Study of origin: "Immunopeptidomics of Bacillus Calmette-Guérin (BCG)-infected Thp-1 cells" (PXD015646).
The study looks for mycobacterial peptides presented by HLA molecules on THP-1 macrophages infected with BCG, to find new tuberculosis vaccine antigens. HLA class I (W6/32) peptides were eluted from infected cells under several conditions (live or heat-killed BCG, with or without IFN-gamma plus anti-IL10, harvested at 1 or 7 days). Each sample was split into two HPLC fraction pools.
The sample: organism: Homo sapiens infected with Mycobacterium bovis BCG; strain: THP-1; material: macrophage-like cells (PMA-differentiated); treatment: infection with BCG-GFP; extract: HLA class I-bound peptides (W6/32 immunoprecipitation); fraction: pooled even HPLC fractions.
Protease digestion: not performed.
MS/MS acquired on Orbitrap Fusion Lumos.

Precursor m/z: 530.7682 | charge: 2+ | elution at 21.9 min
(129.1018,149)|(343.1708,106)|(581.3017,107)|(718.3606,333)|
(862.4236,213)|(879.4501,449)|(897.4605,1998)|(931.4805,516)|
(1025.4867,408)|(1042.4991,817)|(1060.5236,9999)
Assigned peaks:
y5+	581.3017
y6+ +H	718.3606
y8+ +GR	931.4805
b3+ +EGR	343.1708
b8+	879.4501
b8-NH3+	862.4236
precursor+	1060.5236
Plausible peptides: {"EGRHGSVRY": "90%"}
Calculated mass: 1059.5210 Da
Backbone bonds with an ion: 4 of 8
Observed mass: 1059.522 Da